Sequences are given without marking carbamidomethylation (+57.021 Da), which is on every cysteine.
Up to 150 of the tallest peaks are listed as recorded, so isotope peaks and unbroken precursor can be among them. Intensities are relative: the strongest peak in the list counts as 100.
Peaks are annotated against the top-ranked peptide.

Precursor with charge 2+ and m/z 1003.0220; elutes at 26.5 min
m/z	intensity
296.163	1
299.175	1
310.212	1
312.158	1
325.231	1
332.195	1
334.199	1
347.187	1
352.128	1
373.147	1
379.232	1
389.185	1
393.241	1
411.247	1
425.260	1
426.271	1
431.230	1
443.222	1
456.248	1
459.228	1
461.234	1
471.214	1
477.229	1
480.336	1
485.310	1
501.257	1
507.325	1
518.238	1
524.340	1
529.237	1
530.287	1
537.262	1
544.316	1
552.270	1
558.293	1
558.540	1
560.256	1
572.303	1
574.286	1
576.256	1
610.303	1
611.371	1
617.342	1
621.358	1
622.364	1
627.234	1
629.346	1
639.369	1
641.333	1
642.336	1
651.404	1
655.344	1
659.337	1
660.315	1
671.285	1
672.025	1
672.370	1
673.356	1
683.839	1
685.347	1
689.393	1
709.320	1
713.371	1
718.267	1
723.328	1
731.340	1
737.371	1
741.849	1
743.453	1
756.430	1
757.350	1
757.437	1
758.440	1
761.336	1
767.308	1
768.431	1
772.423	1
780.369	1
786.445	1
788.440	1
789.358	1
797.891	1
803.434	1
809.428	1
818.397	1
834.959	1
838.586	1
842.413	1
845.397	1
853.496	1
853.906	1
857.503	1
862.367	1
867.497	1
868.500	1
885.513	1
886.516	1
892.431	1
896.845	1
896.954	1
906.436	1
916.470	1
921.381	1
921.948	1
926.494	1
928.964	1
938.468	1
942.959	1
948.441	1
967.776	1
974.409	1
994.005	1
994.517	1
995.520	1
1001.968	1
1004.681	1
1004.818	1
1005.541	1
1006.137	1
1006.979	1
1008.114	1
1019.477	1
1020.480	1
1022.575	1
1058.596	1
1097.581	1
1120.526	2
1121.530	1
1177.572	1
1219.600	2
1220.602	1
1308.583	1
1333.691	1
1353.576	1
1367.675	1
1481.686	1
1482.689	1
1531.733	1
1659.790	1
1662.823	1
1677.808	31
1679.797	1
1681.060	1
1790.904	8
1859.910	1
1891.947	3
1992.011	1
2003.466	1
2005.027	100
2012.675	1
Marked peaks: 310.212 -> b3-H2O | 312.158 -> PVD internal | 332.195 -> y3 | 443.222 -> y4-H2O | 461.234 -> y4 | 524.340 -> b5 | 558.293 -> PVDFV internal | 576.256 -> y5 | 610.303 -> y11(2+) | 621.358 -> b6-H2O | 639.369 -> b6 | 659.337 -> PVDFVT internal | 683.839 -> y12(2+) | 723.328 -> y6 | 758.440 -> a7 | 768.431 -> b7-H2O | 786.445 -> b7 | 867.497 -> b8-H2O | 868.500 -> b8-H2O 13C | 885.513 -> b8 | 886.516 -> b8 13C | 948.441 -> y8 | 994.005 -> precursor-H2O(2+) | 1019.477 -> y9 | 1020.480 -> y9 13C | 1120.526 -> y10 | 1121.530 -> y10 13C | 1219.600 -> y11 | 1220.602 -> y11 13C | 1481.686 -> y13 | 1482.689 -> y13 13C | 1659.790 -> y15-H2O | 1677.808 -> y15 | 1790.904 -> y16 | 1891.947 -> y17 | 2005.027 -> precursor
Proposed sequence: ITLPVDFVTAD[Dehydrated]KFDENAK
Assignment confidence: 0.15
Other candidates: ITLPVDFVTADKFD[Dehydrated]ENAK (0.15); ITLPVDFVTADKFDE[Dehydrated]NAK (0.05)
The site of the modification is ambiguous.

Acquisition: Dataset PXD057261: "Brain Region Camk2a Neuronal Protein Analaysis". The sample was taken from Mus musculus. Sample details: extract: BONCAT-labelled protein enrichment (DBCO beads). Enzyme used for proteolysis: trypsin. Instrument: timsTOF Pro.